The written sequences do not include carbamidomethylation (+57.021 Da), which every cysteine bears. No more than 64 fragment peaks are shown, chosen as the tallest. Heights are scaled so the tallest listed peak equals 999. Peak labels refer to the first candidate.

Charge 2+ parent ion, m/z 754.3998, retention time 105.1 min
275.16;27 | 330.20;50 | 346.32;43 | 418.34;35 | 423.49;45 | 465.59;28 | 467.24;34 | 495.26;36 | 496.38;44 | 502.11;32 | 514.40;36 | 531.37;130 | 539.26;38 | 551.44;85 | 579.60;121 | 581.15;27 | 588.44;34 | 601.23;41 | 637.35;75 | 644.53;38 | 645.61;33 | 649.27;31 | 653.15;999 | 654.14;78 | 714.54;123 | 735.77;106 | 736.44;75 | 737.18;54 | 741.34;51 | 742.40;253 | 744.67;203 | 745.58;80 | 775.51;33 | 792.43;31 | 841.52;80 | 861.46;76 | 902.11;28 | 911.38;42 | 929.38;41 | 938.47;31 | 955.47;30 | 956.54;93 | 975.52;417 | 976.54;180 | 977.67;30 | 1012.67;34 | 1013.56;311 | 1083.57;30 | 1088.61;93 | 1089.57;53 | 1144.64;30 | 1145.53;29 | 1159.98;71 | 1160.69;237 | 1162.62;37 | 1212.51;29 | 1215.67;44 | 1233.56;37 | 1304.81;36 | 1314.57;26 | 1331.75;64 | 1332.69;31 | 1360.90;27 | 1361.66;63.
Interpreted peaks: 742.40 [y6] | 841.52 [y7] | 956.54 [y8] | 1013.56 [y9] | 1160.69 [y10] | 637.35 [y11²⁺] | 495.26 [b4] | 929.38 [b8] | 938.47 [y8-H2O] | 330.20 [b3-H2O] | 649.27 [b6-H2O] | 911.38 [b8-H2O] | 467.24 [a4]
Best candidate: FSIFGDVYNLAQK[Label:13C(6)] (near certain)
Calculated mass: 1506.7814 Da | Share of listed intensity explained: 24% | Backbone bonds with an ion: 7 of 12 | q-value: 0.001 | Protein: CAAX prenyl protease 1 (STE24, P47154) | Residues: 72-84 | Organism: Saccharomyces cerevisiae | Neutral mass: 1506.785 Da

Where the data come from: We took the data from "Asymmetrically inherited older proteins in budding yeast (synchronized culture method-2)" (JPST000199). Sampled organism(s): Saccharomyces cerevisiae. Sample details: run type: fraction series; material: daughter cells; time: one synchronized cell cycle from virgin G1 cells; fraction: 10. For digestion, trypsin was used. Measurements were performed with LTQ Orbitrap as the instrument. Fragment tolerance: 0.5 m/z.